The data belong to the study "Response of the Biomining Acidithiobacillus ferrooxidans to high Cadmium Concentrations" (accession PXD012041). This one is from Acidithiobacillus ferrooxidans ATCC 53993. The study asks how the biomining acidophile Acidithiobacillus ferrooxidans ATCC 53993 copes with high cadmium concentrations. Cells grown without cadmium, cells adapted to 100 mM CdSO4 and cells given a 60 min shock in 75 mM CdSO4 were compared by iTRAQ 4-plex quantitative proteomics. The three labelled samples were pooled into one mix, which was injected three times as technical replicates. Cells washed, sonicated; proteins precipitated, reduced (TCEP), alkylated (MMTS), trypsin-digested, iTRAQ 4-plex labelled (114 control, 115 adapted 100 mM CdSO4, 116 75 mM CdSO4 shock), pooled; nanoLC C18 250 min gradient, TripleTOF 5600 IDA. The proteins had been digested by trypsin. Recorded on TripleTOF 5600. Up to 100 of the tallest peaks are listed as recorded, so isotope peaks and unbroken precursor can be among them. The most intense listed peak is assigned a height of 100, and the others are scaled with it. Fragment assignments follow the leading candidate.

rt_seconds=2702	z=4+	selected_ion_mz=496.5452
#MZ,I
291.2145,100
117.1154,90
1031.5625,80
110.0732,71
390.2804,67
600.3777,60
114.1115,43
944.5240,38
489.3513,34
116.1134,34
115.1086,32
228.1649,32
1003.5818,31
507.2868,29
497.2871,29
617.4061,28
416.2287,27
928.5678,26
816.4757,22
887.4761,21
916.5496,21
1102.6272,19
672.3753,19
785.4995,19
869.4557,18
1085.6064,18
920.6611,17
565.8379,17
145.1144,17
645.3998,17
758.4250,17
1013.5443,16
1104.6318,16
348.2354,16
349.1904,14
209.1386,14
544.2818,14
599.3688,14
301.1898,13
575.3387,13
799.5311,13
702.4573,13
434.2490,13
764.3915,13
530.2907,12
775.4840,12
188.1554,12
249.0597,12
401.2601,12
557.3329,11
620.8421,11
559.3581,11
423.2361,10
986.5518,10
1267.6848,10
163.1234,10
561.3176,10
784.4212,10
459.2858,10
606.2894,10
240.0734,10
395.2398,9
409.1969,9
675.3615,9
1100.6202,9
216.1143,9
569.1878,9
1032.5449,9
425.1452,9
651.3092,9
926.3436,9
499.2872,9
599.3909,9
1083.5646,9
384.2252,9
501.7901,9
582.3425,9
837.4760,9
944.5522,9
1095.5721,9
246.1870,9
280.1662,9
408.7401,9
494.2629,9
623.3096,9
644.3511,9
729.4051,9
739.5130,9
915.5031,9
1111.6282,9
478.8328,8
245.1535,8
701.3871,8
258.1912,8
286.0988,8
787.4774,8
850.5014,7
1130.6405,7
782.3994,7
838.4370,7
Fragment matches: 291.2145 (y1 +K[+144.1021]), 390.2804 (y2 +V), 489.3513 (y3 +V), 617.4061 (y4 +Q), 416.2287 (b3 +[+144.1021]-AEA), 544.2818 (b4 +Q), 816.4757 (b5 +K[+144.1021]), 408.7401 (b5(2+)), 944.5522 (b6 +Q), 1031.5625 (b7 +S), 1130.6405 (b8 +V), 1267.6848 (b9 +H), 423.2361 (b9(3+)), 600.3777 (y4-17), 575.3387 (y9-18(2+)), 775.4840 (y11-18(2+)), 1013.5443 (b7-18), 507.2868 (b7-18(2+)), 675.3615 (b10-17(2+)), 110.0732 (H immonium), 114.1115 (tag reporter), 115.1086 (tag reporter), 116.1134 (tag reporter), 117.1154 (tag reporter)
Rank 1: [+144.1021]-AEAQK[+144.1021]QSVHVQVVK[+144.1021]
Confidence in the match: secure, 99%
Close rivals: n/a
Mods: an iTRAQ 4-plex tag on the N-terminus, an iTRAQ 4-plex tag on K5 and an iTRAQ 4-plex tag on K14
Chemical formula: C79[13C]9H151N24[15N]3O24
Calculated monoisotopic mass: 1982.1638 Da
Error: -6.1 ppm
Share of listed intensity explained: 46%
Bond coverage: 11 of 13
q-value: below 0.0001
Protein match: Large ribosomal subunit protein uL10 (rplJ, B5ELX0)
Protein positions: 43-56
Stretches of unproven order: A1-A3